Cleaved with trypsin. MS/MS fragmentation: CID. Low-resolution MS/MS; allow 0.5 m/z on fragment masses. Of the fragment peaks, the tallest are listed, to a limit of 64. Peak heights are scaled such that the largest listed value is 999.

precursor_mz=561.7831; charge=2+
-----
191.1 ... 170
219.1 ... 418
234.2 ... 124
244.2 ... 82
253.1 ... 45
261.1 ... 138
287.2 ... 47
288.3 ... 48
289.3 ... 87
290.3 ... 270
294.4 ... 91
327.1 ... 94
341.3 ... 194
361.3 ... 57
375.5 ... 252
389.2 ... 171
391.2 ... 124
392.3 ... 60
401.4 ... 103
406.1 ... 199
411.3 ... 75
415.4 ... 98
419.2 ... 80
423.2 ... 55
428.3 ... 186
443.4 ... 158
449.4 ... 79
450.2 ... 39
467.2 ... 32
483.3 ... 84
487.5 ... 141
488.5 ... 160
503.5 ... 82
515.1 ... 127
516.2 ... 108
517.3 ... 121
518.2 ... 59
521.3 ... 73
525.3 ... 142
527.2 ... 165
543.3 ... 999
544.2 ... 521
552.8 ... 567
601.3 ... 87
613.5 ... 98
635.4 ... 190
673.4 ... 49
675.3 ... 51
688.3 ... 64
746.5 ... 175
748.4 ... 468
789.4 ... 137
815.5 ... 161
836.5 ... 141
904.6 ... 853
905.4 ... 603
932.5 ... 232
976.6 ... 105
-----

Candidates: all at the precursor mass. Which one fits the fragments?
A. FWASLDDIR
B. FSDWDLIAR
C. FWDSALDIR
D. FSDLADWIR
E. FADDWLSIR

Choice E, FADDWLSIR.

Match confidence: 0.98
Peak identities: 288.3: y2 | 375.5: y3 | 488.5: y4 | 789.4: y6 | 904.6: y7 | 219.1: b2 | 449.4: b4 | 635.4: b5 | 748.4: b6 | 552.8: precursor-H2O²⁺ | 905.4: y7 13C